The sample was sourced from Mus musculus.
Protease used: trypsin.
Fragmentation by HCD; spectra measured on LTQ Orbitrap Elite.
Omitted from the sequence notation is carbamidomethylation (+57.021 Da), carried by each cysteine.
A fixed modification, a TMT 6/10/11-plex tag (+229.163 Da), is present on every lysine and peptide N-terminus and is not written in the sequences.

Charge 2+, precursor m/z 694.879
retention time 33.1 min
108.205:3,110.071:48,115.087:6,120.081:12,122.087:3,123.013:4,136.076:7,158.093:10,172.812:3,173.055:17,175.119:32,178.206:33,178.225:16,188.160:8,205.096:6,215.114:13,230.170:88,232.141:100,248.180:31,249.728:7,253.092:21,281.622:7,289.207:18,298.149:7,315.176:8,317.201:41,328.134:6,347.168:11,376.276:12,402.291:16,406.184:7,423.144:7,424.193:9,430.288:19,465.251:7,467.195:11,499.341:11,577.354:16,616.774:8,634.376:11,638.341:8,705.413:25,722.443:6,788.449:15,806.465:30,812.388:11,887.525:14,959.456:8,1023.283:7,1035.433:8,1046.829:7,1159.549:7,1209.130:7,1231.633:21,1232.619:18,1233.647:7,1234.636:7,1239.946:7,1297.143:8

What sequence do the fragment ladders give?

Precursor record: m/z 694.879 | charge 2+ | neutral mass 1387.743 Da.

y series from the C-terminal end, starting value H2O + H+ (19.018):
y1 175.119: +156.101 = R
y2 232.141: +57.022 = G
y3 347.168: +115.027 = D
y? 812.388: +465.220 = a stretch of undetermined residues
y? 959.456: +147.068 = F
Last y ion to whole peptide (MH+): 429.29 = possibly L/I + S, or T + V, after taking off the terminal +229.16

Reading the b ions from the N-terminus, with a proton (1.007) as the start:
b1 317.201: +316.194 = S with the terminal +229.16
b2 430.288: +113.087 = L/I
b3 577.354: +147.066 = F
b4 634.376: +57.022 = G
b5 705.413: +71.037 = A
b6 806.465: +101.052 = T

The complement of y 347.168 lies 236.12 from b 806.465: possibly H + V

From these steps alone: SLFGAT[236.12]DGR. I and L are not distinguished.

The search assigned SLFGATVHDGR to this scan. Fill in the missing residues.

236.12: VH, 236.127 by calculation
Total: 1387.741 Da calculated, 1387.743 Da from the precursor.

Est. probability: 0.99
Assigned peaks:
110.071  imm. H
120.081  imm. F
158.093  y1-NH3
173.055  internal DG
175.119  y1
205.096  internal FG
215.114  y2-NH3
230.170  cleaved tag
232.141  y2
253.092  internal HD
289.207  a1
317.201  b1
347.168  y3
402.291  a2
430.288  b2
467.195  y4-NH3
577.354  b3
634.376  b4
705.413  b5
788.449  b6-H2O
806.465  b6
812.388  y8
887.525  b7-H2O
959.456  y9